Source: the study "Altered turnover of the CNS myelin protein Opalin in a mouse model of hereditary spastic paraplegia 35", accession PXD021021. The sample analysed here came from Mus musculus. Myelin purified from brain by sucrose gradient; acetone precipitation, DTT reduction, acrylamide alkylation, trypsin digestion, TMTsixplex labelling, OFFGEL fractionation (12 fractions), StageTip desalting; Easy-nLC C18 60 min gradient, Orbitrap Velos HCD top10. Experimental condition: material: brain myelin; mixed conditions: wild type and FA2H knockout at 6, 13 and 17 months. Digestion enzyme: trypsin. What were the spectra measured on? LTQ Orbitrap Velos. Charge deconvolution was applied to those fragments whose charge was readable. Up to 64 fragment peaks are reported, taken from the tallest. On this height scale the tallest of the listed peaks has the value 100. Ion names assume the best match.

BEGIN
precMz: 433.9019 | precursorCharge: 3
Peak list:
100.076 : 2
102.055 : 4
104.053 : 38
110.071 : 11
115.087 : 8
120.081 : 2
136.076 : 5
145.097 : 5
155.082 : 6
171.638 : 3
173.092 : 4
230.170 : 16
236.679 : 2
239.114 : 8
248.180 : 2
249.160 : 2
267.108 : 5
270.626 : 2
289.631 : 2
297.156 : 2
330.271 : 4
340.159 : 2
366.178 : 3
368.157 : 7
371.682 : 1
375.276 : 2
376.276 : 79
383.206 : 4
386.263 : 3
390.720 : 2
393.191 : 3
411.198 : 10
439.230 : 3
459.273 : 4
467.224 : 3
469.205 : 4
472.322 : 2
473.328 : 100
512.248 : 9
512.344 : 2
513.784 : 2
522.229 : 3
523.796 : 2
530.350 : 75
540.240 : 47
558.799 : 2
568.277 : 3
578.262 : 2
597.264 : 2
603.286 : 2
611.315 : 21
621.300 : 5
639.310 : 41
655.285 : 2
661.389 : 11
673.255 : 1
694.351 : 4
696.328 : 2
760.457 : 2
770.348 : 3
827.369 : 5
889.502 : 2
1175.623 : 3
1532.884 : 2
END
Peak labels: 376.28 -> y1 | 473.33 -> y2 | 530.35 -> y3 | 661.39 -> y4 | 760.46 -> y5 | 889.50 -> y6 | 513.78 -> y7^2+ | 173.09 -> b2 | 411.20 -> b4 | 540.24 -> b5 | 270.63 -> b5^2+ | 639.31 -> b6 | 770.35 -> b7 | 827.37 -> b8 | 155.08 -> b2-H2O | 393.19 -> b4-H2O | 522.23 -> b5-H2O | 621.30 -> b6-H2O | 145.10 -> a2 | 383.21 -> a4 | 512.25 -> a5 | 611.32 -> a6 | 239.11 -> int TH | 267.11 -> int HE | 340.16 -> int TTH | 366.18 -> int HEV | 368.16 -> int THE | 467.22 -> int THEV | 469.21 -> int TTHE | 102.06 -> immonium E | 104.05 -> immonium M | 110.07 -> immonium H | 230.17 -> tag ion
First choice: ATTHEVMGPK[+229.1629] 99%
Modified residues: a TMT 6/10/11-plex tag on K10
Elemental formula: C53[13C]4H95N14[15N]O17S
Precursor mass error: -1.3 ppm
Matched intensity: 87%
Backbone bonds with an ion: 8 of 9
Precursor neutral mass: 1298.684 Da
Stretches of unproven order: A1-T2